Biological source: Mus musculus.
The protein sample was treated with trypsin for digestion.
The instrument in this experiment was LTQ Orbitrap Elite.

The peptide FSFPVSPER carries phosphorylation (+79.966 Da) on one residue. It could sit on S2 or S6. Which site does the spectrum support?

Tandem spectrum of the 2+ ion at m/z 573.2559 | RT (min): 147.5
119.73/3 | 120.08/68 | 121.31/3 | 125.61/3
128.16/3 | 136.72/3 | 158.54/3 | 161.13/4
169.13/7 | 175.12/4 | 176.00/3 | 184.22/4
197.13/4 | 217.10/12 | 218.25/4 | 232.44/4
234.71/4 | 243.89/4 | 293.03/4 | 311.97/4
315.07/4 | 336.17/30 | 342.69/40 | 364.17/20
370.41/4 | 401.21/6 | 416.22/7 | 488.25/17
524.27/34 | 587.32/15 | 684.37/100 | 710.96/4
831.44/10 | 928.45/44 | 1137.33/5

The site is S2, and the peptide is written FS[Phospho]FPVSPER. The signal assigned to y(6)(2+) at 342.69, y(4) at 488.25 and y(6) at 684.37 is compatible with S2 and not with S6.

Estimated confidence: high, 99%
Fragment matches: 684.37 y(6), 120.08 imm F, 342.69 y(6)(2+), 524.27 prec-98(2+), 364.17 b(3)-98, 488.25 y(4), 587.32 y(5), 217.10 b(2)-98, 831.44 y(7), 169.13 internal PV-28, 416.22 y(7)(2+), 401.21 y(3), 197.13 internal PV, 175.12 y(1), 315.07 b(2)